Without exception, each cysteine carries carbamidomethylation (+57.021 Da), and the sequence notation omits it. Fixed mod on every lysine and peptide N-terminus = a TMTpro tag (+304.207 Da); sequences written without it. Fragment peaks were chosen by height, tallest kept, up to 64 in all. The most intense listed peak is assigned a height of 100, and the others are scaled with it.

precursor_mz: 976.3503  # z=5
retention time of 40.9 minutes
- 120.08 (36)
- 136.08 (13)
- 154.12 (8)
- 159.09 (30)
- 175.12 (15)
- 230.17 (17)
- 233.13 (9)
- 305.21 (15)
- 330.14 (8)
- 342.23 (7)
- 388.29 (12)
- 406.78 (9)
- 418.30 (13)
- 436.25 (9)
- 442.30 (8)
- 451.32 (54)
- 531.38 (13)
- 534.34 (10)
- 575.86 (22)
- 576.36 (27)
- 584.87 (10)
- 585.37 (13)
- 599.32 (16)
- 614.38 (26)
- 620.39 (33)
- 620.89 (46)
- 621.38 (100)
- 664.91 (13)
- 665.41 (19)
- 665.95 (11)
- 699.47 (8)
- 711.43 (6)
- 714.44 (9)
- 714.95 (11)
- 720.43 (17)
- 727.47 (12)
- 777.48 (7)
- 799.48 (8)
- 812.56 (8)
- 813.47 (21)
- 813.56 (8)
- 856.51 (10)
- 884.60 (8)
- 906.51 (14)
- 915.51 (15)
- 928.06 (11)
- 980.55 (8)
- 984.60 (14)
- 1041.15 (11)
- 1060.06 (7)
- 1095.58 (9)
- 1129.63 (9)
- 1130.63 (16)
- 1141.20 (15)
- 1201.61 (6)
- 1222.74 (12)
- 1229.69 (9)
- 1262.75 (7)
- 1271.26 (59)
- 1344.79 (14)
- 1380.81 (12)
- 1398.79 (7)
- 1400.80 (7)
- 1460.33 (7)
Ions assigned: 120.08 = F immonium | 136.08 = Y immonium | 159.09 = W immonium | 175.12 = y_1 | 305.21 = intact tag | 436.25 = b_1 | 599.32 = b_2 | 621.38 = b_5 2+ | 665.95 = y_8 2+ | 711.43 = b_7-H2O 2+ | 714.95 = y_9-NH3 2+ | 720.43 = b_7 2+ | 813.47 = b_8 2+ | 906.51 = b_9 2+ | 928.06 = y_12 2+ | 984.60 = y_13 2+ | 1041.15 = y_14 2+ | 1060.06 = b_11 2+ | 1095.58 = b_12 2+ | 1141.20 = y_16 2+ | 1222.74 = y_17 2+ | 1262.75 = y_18-NH3 2+ | 1271.26 = y_18 2+ | 1344.79 = y_19 2+ | 1460.33 = y_21 2+
Likeliest peptide: MYPLKPTWWFCAFPYSLLIFVYDEVRKLIIR
Conf.: 99%
Mods: only the fixed ones; Calculated monoisotopic mass: 4876.7191 Da; Error: -0.8 ppm; Observed mass: 4876.715 Da; Residues whose order the peaks leave open: P3-K5, P6-T7, S16-L17, F20-D23, E24-I30

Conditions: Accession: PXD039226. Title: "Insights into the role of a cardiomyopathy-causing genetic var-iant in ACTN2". Sample source (organism): Mus musculus. E15.5 ventricular samples prepared and TMTpro 16-plex labelled with the EasyPep mini MS sample prep kit; LC-MS/MS on a Q Exactive HF; Proteome Discoverer 2.2 search against UniProt at 5% FDR. Experimental condition: strain: C57BL/6J; material: embryonic heart ventricle; time: embryonic day 15.5; multiplexed genotypes: wild type and homozygous Actn2 p.Met228Thr (6 each). Digested with trypsin. The peptides were measured on Q Exactive HF.